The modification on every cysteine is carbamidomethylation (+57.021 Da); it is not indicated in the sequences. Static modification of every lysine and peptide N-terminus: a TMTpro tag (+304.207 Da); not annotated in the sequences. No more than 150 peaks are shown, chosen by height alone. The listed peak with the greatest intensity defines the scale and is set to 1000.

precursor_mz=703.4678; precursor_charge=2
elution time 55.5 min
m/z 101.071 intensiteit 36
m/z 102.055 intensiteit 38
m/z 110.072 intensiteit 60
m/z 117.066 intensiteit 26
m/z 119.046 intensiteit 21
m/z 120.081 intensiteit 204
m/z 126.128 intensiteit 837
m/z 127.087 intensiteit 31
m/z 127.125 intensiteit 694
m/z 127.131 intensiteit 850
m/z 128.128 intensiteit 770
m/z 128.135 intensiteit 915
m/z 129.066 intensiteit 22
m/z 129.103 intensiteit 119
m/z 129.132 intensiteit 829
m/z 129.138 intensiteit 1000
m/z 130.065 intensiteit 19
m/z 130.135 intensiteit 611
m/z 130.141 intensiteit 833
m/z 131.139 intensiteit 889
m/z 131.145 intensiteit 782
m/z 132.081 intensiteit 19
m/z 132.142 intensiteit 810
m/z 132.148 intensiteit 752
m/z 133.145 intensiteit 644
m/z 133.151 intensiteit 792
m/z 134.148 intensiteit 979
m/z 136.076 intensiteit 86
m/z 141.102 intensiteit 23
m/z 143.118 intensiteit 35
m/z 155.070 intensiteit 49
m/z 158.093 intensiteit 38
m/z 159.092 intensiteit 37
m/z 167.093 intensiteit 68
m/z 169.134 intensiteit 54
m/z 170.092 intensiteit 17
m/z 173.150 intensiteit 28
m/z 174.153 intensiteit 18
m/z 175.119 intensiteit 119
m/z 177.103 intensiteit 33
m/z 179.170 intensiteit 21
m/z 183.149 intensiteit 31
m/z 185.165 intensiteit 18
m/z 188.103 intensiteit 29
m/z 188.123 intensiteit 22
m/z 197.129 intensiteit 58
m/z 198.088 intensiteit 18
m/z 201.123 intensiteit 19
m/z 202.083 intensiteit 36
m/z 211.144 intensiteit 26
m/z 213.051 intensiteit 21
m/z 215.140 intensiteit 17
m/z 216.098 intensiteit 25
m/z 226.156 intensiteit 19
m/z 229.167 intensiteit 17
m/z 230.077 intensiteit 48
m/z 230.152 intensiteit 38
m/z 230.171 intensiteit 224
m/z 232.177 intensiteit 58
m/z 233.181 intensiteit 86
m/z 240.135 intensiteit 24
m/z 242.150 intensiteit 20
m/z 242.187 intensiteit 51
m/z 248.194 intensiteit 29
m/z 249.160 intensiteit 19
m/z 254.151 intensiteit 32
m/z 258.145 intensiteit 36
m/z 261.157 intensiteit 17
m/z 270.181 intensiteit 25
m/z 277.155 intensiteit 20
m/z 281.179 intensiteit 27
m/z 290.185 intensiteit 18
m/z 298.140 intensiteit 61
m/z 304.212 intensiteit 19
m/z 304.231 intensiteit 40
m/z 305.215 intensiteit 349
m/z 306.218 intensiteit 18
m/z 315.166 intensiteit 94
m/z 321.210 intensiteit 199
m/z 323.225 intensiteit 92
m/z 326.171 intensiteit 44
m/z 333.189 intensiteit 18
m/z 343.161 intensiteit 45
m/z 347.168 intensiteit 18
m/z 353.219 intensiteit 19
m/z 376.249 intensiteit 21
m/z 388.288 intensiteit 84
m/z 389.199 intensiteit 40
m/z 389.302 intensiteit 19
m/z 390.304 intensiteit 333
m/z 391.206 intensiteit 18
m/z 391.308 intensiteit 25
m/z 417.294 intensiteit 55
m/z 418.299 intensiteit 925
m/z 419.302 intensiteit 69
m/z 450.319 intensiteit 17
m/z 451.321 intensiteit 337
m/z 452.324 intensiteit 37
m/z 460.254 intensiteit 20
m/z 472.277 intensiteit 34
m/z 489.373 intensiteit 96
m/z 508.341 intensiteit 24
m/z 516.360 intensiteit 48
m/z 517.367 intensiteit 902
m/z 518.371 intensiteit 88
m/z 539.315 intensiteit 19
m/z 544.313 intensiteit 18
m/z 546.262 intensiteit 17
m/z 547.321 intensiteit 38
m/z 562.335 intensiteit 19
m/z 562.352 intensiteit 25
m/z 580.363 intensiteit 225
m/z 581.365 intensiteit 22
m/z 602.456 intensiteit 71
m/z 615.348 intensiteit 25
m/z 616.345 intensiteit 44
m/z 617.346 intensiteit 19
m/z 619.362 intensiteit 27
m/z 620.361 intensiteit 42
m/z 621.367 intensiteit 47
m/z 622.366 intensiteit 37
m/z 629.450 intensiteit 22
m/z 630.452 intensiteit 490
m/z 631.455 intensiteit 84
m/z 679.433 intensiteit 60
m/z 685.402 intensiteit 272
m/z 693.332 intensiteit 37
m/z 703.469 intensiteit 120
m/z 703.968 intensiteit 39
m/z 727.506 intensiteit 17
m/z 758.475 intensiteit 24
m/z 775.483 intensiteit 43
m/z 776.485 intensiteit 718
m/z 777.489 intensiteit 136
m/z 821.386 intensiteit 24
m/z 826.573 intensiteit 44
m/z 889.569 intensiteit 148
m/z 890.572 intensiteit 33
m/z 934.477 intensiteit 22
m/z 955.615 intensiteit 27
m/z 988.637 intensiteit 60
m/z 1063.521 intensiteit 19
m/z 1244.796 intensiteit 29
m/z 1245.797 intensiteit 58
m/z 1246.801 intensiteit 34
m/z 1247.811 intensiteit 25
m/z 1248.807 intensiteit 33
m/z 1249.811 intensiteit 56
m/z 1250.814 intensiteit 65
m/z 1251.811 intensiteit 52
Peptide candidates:
#1 LVLPVEK	firm
PTMs: only the fixed ones | Elemental formula: C54[13C]14H118N10[15N]4O16 | Monoisotopic mass: 1404.9201 Da | Precursor error: +0.7 ppm | Backbone bonds with an ion: 6 of 6 | Neutral mass: 1404.921 Da | Stretches of unproven order: none
Ions assigned:
* 102.06 = imm E
* 126.13 = reporter ion
* 127.13 = reporter ion
* 127.13 = reporter ion
* 128.13 = reporter ion
* 128.14 = reporter ion
* 129.13 = reporter ion
* 129.14 = reporter ion
* 130.14 = reporter ion
* 130.14 = reporter ion
* 131.14 = reporter ion
* 131.15 = reporter ion
* 132.14 = reporter ion
* 132.15 = reporter ion
* 133.15 = reporter ion
* 133.15 = reporter ion
* 134.15 = reporter ion
* 169.13 = internal PV-CO
* 183.15 = internal LP-CO
* 197.13 = internal PV
* 211.14 = internal LP
* 305.22 = intact tag
* 306.22 = intact tag isotope
* 326.17 = internal PVE
* 390.30 = a1
* 391.31 = a1 isotope
* 418.30 = b1
* 419.30 = b1 isotope
* 451.32 = y1
* 452.32 = y1 isotope
* 489.37 = a2
* 517.37 = b2
* 518.37 = b2 isotope
* 562.35 = y2-H2O
* 580.36 = y2
* 581.37 = y2 isotope
* 602.46 = a3
* 630.45 = b3
* 631.46 = b3 isotope
* 679.43 = y3
* 703.47 = parent++
* 703.97 = parent++ isotope
* 727.51 = b4
* 758.48 = y4-H2O
* 776.49 = y4
* 777.49 = y4 isotope
* 826.57 = b5
* 889.57 = y5
* 890.57 = y5 isotope
* 955.62 = b6
* 988.64 = y6

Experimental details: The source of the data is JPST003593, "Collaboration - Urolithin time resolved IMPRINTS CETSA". The sample comes from Homo sapiens. Time-resolved IMPRINTS-CETSA was used to profile changes in protein thermal stability and abundance in HEK293 cells treated with urolithin. Cells from three biological replicates treated with DMSO or urolithin for 30 min, 2 h, 6 h and 12 h were heated and multiplexed with TMT16 labels, and each multiplex was fractionated before LC-MS. Recorded for this sample: strain: HEK293; material: cells; fraction: 18. Digestion: trypsin. Mass spectrometer: Q Exactive. Fragmentation method: HCD.